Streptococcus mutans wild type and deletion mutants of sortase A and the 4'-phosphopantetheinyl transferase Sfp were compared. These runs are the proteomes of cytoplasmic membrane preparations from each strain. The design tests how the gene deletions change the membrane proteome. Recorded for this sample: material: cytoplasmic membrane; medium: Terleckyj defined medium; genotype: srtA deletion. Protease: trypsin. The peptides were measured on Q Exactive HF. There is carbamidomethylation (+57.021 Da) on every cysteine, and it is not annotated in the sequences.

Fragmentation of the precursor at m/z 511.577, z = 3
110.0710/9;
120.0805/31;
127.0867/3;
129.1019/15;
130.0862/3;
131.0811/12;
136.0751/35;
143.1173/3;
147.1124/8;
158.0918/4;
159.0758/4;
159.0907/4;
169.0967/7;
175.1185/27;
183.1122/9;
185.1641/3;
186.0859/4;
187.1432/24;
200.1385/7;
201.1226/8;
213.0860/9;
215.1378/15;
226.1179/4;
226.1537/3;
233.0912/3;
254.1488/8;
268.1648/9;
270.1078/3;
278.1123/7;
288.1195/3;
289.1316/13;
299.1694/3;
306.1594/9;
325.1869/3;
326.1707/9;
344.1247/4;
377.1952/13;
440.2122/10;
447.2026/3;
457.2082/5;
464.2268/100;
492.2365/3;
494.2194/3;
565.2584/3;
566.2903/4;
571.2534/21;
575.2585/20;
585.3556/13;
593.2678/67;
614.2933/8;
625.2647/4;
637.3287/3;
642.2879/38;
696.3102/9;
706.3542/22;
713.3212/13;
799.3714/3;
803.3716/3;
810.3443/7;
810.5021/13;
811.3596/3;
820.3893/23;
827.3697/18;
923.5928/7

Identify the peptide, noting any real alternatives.
MPDLNAANLESAMR
ID confidence: near certain, 99%

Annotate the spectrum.
int. SA-CO 131.08; y1-NH3 158.09; int. SA 159.08; y1 175.12; int. NA 186.09; int. PD 213.09; int. ESA-H2O 270.11; int. ESA 288.12; y2-NH3 289.13; int. LNA 299.17; y2 306.16; int. PDL 326.17; b3 344.12; y3 377.20; int. PDLN 440.21; y4-NH3 447.20; b4 457.21; y4 464.23; b5 571.25; y5-H2O 575.26; y5 593.27; a6 614.29; b6-NH3 625.26; b6 642.29; y6 706.35; b7 713.32; a8 799.37; y7-NH3 803.37; b8-NH3 810.34; y7 820.39; b8 827.37

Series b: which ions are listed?
b3, b4, b5, b6, b7 and b8.

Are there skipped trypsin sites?
None were missed.

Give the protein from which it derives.
Large ribosomal subunit protein uL11 (rplK, Q8DSX9), residues 113 to 126.